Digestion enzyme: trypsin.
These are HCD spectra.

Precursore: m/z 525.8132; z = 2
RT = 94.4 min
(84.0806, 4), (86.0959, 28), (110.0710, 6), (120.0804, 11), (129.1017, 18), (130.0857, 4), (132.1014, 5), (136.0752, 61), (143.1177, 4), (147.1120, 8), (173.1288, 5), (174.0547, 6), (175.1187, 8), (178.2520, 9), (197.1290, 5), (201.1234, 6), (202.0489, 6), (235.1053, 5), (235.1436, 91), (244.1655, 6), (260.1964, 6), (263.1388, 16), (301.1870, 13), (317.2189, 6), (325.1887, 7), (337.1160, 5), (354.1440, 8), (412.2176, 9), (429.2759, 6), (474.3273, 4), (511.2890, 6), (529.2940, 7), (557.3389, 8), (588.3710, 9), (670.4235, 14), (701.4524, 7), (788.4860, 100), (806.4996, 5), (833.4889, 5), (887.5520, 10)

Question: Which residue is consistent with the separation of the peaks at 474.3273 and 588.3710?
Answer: Between the peaks lies a gap of 114.0437, matching asparagine (N), for which the residue mass is 114.0429.

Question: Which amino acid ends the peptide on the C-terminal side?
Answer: Lysine, K.

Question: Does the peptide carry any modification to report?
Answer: None to report.

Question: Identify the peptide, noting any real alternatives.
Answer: YVSLNTLLK
Est. probability: 0.99

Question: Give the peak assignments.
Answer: 147.11: y1, 260.20: y2, 474.33: y4, 588.37: y5, 701.45: y6, 788.49: y7, 887.55: y8, 263.14: b2, 129.10: y1-18, 130.09: y1-17, 235.14: a2, 173.13: int. SL-28, 201.12: int. SL, 84.08: Imm-K-17, 86.10: Imm-L/I, 136.08: Imm-Y

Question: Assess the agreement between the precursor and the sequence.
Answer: The error is -0.2 ppm relative to the theoretical m/z of 525.8133.